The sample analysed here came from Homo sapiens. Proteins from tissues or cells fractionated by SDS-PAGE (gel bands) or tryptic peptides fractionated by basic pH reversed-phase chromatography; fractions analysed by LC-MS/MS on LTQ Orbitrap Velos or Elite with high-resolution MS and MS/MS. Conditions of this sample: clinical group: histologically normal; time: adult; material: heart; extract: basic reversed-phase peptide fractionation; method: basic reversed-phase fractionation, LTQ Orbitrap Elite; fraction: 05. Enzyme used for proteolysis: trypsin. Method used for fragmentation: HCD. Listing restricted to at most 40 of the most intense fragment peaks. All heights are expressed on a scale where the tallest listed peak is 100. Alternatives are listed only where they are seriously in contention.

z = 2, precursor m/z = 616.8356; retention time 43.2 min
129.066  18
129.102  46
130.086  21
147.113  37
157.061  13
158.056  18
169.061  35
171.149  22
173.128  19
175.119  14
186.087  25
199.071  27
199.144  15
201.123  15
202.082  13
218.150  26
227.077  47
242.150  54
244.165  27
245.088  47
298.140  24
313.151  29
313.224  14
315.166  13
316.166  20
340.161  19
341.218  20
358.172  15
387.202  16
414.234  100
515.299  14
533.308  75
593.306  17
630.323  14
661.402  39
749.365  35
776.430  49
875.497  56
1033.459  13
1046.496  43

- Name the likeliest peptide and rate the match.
  (carb)-NSLVDKPFAAK
Probability correct: 99%

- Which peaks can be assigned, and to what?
  533.308 = y5 | 875.497 = y8 | 776.430 = y7 | 227.077 = b2-H2O | 245.088 = b2 | 129.102 = y1-H2O | 661.402 = y6 | 147.113 = y1 | 218.150 = y2 | 130.086 = y1-NH3 | 316.166 = int. PFA | 340.161 = b3-H2O | 158.056 = b1 | 387.202 = int. PFAA | 358.172 = b3 | 201.123 = y2-NH3